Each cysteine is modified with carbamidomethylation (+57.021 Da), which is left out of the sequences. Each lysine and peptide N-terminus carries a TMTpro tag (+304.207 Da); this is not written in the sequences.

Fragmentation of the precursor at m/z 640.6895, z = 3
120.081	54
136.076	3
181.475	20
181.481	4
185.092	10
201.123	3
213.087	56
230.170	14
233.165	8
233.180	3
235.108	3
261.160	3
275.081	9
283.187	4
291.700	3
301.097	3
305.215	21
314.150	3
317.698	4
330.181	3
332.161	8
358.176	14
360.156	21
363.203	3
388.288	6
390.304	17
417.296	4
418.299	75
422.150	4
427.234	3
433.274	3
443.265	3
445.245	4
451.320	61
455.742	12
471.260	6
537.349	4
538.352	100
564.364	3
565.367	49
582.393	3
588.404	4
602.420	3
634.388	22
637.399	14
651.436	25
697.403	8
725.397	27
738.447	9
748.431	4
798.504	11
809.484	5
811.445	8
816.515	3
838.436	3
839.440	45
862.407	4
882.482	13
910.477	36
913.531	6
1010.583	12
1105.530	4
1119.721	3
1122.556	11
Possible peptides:
- IFCNAPDFISK, 99%
Modified residues: only the fixed ones
Elemental formula: C76[13C]14H140N16[15N]4O23S
Error: -0.3 ppm
Share of listed intensity explained: 76%
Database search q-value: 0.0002
Precursor neutral mass: 1919.047 Da
Explained peaks:
- 451.320: y1
- 538.352: y2
- 651.436: y3
- 798.504: y4
- 913.531: y5
- 1010.583: y6
- 418.299: b1
- 565.367: b2
- 725.397: b3
- 839.440: b4
- 910.477: b5
- 1122.556: b7
- 1105.530: b7-NH3
- 390.304: a1
- 697.403: a3
- 811.445: a4
- 882.482: a5
- 185.092: int. PD-CO
- 201.123: int. IS
- 213.087: int. PD
- 233.165: int. FI-CO
- 261.160: int. FI
- 275.081: int. CN
- 360.156: int. PDF
- 422.150: int. FCN
- 120.081: imm(F)
- 305.215: intact tag

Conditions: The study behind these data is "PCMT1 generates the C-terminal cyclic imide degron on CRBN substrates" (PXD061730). Species in the dataset: Homo sapiens and Mus musculus. Conditions of this sample: run type: fraction series; material: hippocampus; tmt channels: wild type and Crbn knockout mice (4 each); fraction: 4. Peptides were produced with trypsin as the protease. Instrument and fragmentation method: Orbitrap Eclipse, HCD.